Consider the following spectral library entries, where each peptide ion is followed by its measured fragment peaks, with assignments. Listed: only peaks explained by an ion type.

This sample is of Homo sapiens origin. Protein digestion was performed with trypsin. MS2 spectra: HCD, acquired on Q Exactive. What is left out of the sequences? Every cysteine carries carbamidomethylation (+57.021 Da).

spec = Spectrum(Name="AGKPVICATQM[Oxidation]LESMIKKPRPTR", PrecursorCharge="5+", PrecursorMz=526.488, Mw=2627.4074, mzs=[120.081, 133.043, 310.212, 363.703, 441.787, 453.284, 498.327, 522.889, 523.092, 534.969, 535.302, 563.845, 566.369, 607.364, 611.335, 611.667, 662.879, 671.885, 726.398, 728.430, 801.943], intensities=[10, 35, 27, 10, 25, 100, 26, 11, 19, 25, 31, 10, 54, 92, 25, 36, 21, 63, 11, 66, 37], ion=["b3-H2O++", "immonium C(cam)", "PVI internal", "b7++", "y7++", "b5", "y8++", "precursor-H2O^5", "precursor-NH3^5", "y13+++", "y13+++ M+1", "y9++", "b6", "y10++", "y15+++", "y15+++ M+1", "y11-H2O++", "y11++", "b7", "y12++", "y13++"])
Posterior probability: 99%